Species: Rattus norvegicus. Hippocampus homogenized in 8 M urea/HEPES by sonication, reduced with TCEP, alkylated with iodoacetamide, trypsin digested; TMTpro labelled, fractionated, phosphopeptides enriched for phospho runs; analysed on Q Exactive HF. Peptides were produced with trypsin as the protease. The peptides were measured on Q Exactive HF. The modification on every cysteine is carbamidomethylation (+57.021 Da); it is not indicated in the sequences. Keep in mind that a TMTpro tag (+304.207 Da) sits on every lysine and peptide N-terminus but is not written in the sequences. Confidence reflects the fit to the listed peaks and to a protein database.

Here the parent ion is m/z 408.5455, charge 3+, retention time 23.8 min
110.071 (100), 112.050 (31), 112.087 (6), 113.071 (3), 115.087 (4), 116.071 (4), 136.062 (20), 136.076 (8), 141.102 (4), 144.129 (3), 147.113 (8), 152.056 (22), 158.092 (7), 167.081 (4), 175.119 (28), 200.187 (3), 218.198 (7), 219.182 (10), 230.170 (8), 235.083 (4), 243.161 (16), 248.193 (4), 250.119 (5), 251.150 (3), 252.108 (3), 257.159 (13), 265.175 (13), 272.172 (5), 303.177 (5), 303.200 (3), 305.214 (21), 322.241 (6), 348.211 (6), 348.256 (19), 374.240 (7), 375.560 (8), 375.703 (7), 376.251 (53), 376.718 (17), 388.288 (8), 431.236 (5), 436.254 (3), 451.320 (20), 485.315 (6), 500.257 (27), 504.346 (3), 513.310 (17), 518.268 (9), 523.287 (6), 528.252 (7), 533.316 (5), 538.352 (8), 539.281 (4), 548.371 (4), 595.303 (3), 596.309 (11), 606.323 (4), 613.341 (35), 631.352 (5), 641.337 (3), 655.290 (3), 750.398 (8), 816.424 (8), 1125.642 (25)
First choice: AHLS(+79.97)QQR - high, 99%
Theoretical neutral mass: 1222.6144 Da; Error: +0.2 ppm; Cleavages seen: 5 of 6; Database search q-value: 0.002; From protein: Nuclear receptor interacting protein 2 (Nrip2, A0A8I6APM8); Location: 26-32; Taxon: Rattus norvegicus; Observed mass: 1222.615 Da
Fragment ions: 175.12 = y1; 303.18 = y2; 431.24 = y3; 376.25 = b1; 513.31 = b2; 257.16 = b2 2+; 158.09 = y1-NH3; 500.26 = y4-H3PO4; 613.34 = y5-H3PO4; 750.40 = y6-H3PO4; 375.70 = y6-H3PO4 2+; 348.21 = b4-H3PO4 2+; 348.26 = a1; 485.32 = a2; 251.15 = int(HL); 110.07 = H immonium; 112.09 = R-NH3 immonium; 305.21 = tag ion